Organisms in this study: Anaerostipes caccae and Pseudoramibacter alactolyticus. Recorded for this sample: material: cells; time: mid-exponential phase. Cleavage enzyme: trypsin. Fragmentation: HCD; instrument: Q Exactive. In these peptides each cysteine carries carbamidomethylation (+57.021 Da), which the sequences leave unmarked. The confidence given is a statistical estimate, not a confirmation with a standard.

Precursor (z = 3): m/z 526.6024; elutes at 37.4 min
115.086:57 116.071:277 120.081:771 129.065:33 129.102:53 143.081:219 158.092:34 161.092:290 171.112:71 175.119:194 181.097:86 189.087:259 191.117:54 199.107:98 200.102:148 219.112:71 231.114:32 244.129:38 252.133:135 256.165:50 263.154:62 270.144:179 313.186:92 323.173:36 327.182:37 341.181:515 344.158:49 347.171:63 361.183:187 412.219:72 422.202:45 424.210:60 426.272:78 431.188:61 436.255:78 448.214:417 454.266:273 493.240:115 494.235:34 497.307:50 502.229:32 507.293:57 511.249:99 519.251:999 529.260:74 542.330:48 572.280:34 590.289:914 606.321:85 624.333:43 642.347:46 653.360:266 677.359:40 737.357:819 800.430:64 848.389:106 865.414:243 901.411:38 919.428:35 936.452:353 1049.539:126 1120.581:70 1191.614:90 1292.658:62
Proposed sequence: STPTAAIAQFAASGER (confidence 99%)
PTMs: none
Chemical formula: C67H108N20O24
Precursor error: +0.5 ppm
Share of listed intensity explained: 84%
Backbone bonds with an ion: 13 of 15
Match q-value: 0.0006
Protein match: Pyruvate:ferredoxin oxidoreductase (nifJ, E6MEU9)
Residues: 1014-1029
Observed mass: 1576.785 Da
Marked peaks:
y1: 175.12
y3: 361.18
y3 2+: 181.10
y4: 448.21
y5: 519.25
y6: 590.29
y7: 737.36
y8: 865.41
y9: 936.45
y10: 1049.54
y11: 1120.58
y12: 1191.61
y13: 1292.66
b2: 189.09
b6: 529.26
b7: 642.35
y1-NH3: 158.09
y3-NH3: 344.16
y4-NH3: 431.19
y5-NH3: 502.23
y6-H2O: 572.28
y8-NH3: 848.39
y8-H2O 2+: 424.21
y9-NH3: 919.43
b6-H2O: 511.25
b7-H2O: 624.33
a2: 161.09
int(AA-CO): 115.09
int(AA): 143.08
int(TP-CO): 171.11
int(FA-CO): 191.12
int(TP): 199.11
int(AQ): 200.10
int(FA): 219.11
int(TAA): 244.13
int(PTA-H2O): 252.13
int(AAI): 256.17
int(PTA): 270.14
int(IAQ): 313.19
int(PTAA): 341.18
int(AQF): 347.17
int(PTAAI): 454.27
immonium F: 120.08